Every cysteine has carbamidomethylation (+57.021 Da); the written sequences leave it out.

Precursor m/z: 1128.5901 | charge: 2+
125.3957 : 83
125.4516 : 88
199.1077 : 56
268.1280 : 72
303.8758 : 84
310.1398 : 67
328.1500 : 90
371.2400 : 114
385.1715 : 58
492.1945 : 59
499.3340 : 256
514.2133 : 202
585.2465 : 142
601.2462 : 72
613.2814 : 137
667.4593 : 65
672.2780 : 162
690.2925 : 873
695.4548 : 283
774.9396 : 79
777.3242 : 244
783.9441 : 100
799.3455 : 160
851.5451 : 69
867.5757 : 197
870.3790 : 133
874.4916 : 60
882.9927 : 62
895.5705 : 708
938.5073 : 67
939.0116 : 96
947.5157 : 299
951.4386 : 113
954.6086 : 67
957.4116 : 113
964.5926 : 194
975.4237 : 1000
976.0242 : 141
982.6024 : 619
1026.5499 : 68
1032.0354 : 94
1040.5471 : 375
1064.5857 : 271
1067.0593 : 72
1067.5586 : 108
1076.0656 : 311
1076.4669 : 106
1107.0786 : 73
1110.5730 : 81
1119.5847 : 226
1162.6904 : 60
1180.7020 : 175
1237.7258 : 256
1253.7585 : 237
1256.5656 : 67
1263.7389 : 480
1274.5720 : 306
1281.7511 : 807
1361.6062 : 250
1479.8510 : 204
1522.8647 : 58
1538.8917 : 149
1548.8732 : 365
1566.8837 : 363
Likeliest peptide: ITRKPVTVSPTTPTSPTEGEAS (confident, 99%)
Mods: none | Calculated mass: 2255.1645 Da | Error: +0.5 ppm | Bond coverage: 14 of 21 | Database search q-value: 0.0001 | Protein: Cytoplasmic dynein 1 light intermediate chain 1 (DYNC1LI1, Q9Y6G9) | Position in protein: 502-523 | Observed mass: 2255.166 Da
Ions assigned: {"199.11": "PT internal", "310.14": "PTE-H2O internal", "328.15": "PTE internal", "371.24": "b3", "385.17": "PTEG internal", "492.19": "y5", "499.33": "b4", "514.21": "PTEGE internal", "585.25": "PTEGEA internal", "613.28": "PTSPTE internal", "667.46": "a6", "672.28": "y7-H2O", "690.29": "y7", "695.45": "b6", "774.94": "b15-H2O^2+", "777.32": "y8", "783.94": "b15^2+", "867.58": "a8", "882.99": "b17^2+", "895.57": "b8", "938.51": "b18-H2O^2+", "939.01": "b18-H2O^2+ isotope", "947.52": "b18^2+", "954.61": "a9", "957.41": "y10-H2O", "964.59": "b9-H2O", "975.42": "y10", "976.02": "b19^2+", "982.60": "b9", "1032.04": "b20-NH3^2+", "1040.55": "b20^2+", "1067.06": "b21-H2O^2+", "1067.56": "b21-NH3^2+", "1076.07": "b21^2+", "1076.47": "y11", "1119.58": "p-H2O^2+", "1162.69": "b11-H2O", "1180.70": "b11", "1253.76": "a12", "1256.57": "y13-H2O", "1263.74": "b12-H2O", "1274.57": "y13", "1281.75": "b12", "1361.61": "y14", "1479.85": "b14", "1538.89": "a15", "1548.87": "b15-H2O", "1566.88": "b15"}

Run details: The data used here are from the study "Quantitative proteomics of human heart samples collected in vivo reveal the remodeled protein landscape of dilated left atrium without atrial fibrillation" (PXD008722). The sample material stems from Homo sapiens. Sample conditions: material: right atrium biopsy; clinical group: mitral valve regurgitation; fraction: 6. Cleavage enzyme: trypsin. MS/MS on Q Exactive, fragmentation by HCD.